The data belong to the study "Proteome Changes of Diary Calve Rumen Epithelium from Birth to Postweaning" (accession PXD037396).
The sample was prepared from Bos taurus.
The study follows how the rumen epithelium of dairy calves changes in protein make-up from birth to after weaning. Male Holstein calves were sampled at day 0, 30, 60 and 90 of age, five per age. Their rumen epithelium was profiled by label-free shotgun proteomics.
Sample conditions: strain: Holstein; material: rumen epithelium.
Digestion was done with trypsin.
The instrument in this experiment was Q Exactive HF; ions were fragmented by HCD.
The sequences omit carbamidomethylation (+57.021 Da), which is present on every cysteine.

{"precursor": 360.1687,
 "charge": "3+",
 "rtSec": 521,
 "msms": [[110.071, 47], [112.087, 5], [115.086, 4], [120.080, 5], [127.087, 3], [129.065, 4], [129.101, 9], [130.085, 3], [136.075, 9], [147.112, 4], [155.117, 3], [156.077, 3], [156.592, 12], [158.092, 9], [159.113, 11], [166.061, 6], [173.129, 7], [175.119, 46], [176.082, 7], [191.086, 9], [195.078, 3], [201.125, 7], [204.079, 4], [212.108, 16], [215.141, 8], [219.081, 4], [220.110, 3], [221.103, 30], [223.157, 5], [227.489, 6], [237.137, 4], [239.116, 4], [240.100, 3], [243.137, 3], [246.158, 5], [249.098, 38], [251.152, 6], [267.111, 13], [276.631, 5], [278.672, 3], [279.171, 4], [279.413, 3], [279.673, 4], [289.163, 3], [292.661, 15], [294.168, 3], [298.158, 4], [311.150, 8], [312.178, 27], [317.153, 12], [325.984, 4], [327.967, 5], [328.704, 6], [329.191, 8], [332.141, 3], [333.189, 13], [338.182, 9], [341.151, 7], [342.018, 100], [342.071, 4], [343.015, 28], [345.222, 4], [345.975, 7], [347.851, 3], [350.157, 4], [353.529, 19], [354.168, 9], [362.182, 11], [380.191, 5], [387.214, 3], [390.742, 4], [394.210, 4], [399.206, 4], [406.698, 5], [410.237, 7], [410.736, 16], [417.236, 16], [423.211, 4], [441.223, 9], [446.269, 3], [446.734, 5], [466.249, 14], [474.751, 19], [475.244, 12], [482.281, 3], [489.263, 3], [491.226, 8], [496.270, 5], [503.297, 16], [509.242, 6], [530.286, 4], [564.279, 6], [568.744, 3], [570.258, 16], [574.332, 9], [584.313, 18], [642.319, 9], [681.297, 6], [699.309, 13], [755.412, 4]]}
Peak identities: 175.119 is y1 +R, 312.178 is y2 +H, 156.592 is y2²⁺, 441.223 is y3 +E, 570.258 is y4 +E, 699.309 is y5 +E, 350.157 is y5²⁺, 406.698 is y6²⁺ +L, 317.153 is y7³⁺ +H, 267.111 is b2 +EH, 380.191 is b3 +L, 509.242 is b4 +E, 158.092 is y1-NH3, 294.168 is y2-H2O, 423.211 is y3-H2O, 212.108 is y3-H2O²⁺, 276.631 is y4-H2O²⁺, 681.297 is y5-H2O, 341.151 is y5-H2O²⁺, 249.098 is b2-H2O, 362.182 is b3-H2O, 491.226 is b4-H2O, 239.116 is a2, 354.168 is precursor-H2O³⁺, 110.071 is immonium H, 112.087 is immonium R-NH3
Peptide matches: {"EHLEEEHR": 0.99}
Modifications: none
Calculated mass: 1077.4839 Da
Bonds covered: 7 of 7
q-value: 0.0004
Order not shown by the fragments: none